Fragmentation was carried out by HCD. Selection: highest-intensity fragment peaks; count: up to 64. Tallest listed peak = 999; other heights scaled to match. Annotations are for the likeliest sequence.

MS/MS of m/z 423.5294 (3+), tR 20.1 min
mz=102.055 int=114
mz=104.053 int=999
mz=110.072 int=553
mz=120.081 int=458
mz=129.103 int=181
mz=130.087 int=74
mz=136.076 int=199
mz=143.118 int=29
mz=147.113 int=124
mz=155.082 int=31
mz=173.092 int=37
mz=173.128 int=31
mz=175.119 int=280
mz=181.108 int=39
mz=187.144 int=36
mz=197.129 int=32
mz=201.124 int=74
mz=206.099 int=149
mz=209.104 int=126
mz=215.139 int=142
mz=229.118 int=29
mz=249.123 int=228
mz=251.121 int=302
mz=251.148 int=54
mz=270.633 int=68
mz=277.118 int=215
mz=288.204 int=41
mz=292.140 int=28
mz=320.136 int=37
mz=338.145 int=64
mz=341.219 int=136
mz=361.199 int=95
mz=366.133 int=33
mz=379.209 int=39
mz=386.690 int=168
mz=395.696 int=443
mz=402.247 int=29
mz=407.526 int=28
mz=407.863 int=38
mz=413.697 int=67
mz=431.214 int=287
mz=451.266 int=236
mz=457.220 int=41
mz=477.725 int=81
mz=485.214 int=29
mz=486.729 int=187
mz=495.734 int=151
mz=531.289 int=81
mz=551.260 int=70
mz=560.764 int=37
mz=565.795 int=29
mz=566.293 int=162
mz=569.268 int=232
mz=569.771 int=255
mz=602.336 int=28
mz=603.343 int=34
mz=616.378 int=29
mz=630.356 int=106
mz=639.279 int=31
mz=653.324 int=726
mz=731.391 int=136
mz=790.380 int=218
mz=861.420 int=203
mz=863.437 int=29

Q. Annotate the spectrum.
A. 175.12 y1; 288.20 y2; 451.27 y3; 566.29 y4; 653.32 y5; 790.38 y6; 395.70 y6++; 861.42 y7; 431.21 y7++; 495.73 y8++; 569.27 y9++; 386.69 y6-H2O++; 486.73 y8-H2O++; 251.12 a2; 181.11 int(AH-CO); 209.10 int(AH); 249.12 int(FE-CO); 277.12 int(FE); 320.14 int(EAH-H2O); 338.15 int(EAH); 485.21 int(FEAH); 102.06 imm(E); 104.05 imm(M); 110.07 imm(H); 120.08 imm(F); 136.08 imm(Y); 569.77 y9++ isotope

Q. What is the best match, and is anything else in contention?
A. MFEAHSDYIR
Estimated confidence: 99%
Other candidates: none

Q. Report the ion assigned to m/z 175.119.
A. The ion y1 gives the peak at m/z 175.119; it corresponds to the last residue (R), charge 1+.

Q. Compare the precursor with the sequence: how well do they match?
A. That is an error of +0.6 ppm, since the calculated m/z is 423.5291.

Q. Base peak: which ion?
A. The peak at m/z 104.053 belongs to imm(M), i.e. the immonium ion of methionine.

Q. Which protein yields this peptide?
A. Coatomer subunit beta' (COPB2, P35606), residues 94 to 103.